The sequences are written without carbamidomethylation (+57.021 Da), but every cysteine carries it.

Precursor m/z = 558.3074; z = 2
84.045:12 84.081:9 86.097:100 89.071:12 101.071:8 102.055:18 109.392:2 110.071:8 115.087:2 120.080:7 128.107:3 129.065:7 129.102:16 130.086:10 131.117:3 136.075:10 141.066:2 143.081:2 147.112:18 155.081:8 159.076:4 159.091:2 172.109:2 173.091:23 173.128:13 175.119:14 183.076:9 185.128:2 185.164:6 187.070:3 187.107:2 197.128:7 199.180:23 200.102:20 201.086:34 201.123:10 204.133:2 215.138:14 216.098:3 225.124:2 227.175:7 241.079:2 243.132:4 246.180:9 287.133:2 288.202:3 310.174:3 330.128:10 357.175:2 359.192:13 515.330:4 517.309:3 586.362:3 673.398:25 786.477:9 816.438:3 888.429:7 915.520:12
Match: AEEISAQVLR (near certain)
Mods: none; Elemental formula: C47H82N14O17; Calculated monoisotopic mass: 1114.5982 Da; Precursor error: +1.8 ppm; Backbone bonds with an ion: 7 of 9; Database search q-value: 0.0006; Taxon: Phaeocystis antarctica; Neutral mass: 1114.600 Da; Specificity: one end was not made by the enzyme
Annotated peaks: imm(E-H2O) = 84.05 | imm(L/I) = 86.10 | imm(Q) = 101.07 | imm(E) = 102.06 | internal-SA-H2O = 141.07 | internal-SA = 159.08 | internal-AQ-CO = 172.11 | a2 = 173.09 | internal-IS-CO = 173.13 | y1 = 175.12 | b2-H2O = 183.08 | internal-AQ = 200.10 | b2 = 201.09 | internal-IS = 201.12 | internal-EI-CO = 215.14 | internal-EI-H2O = 225.12 | internal-EI = 243.13 | internal-SAQ = 287.13 | y2 = 288.20 | b3 = 330.13 | y4 = 515.33 | y5 = 586.36 | y6 = 673.40 | y7 = 786.48 | y8 = 915.52

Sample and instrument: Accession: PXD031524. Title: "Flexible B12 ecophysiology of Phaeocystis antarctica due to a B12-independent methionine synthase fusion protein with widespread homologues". The sample was obtained from Phaeocystis antarctica. Tryptic digests of culture proteins; trap and C18 reverse-phase nano-LC (140 min gradient) on a Q Exactive Orbitrap, data-dependent top-10 MS2, label-free. The protease used was trypsin. Recorded on Q Exactive.